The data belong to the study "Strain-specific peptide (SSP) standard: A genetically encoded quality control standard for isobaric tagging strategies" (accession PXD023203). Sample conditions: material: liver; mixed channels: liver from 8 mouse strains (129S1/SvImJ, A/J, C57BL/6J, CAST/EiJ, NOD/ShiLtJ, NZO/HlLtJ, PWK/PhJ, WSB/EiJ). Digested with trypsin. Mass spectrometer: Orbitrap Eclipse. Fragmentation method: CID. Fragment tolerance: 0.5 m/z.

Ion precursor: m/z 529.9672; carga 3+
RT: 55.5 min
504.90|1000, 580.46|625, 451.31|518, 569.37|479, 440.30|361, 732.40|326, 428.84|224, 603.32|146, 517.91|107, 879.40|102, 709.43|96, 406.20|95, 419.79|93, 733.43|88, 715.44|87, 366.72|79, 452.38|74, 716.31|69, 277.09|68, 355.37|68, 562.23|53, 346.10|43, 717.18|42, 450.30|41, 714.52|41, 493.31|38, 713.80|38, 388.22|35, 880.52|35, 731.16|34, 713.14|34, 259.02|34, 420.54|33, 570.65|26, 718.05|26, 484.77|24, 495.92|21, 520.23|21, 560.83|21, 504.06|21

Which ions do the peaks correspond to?
451.31: y1, 580.46: y2, 709.43: y3, 355.37: y3++, 428.84: y4++, 493.31: y5++, 603.32: b4, 732.40: b5, 366.72: b5++, 879.40: b6, 440.30: b6++, 504.90: b7++, 569.37: b8++, 419.79: y4-H2O++, 452.38: y1 isotope, 733.43: b5 isotope, 880.52: b6 isotope

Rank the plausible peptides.
(tmtpro)-AAGVEFEEK(tmtpro) (near certain)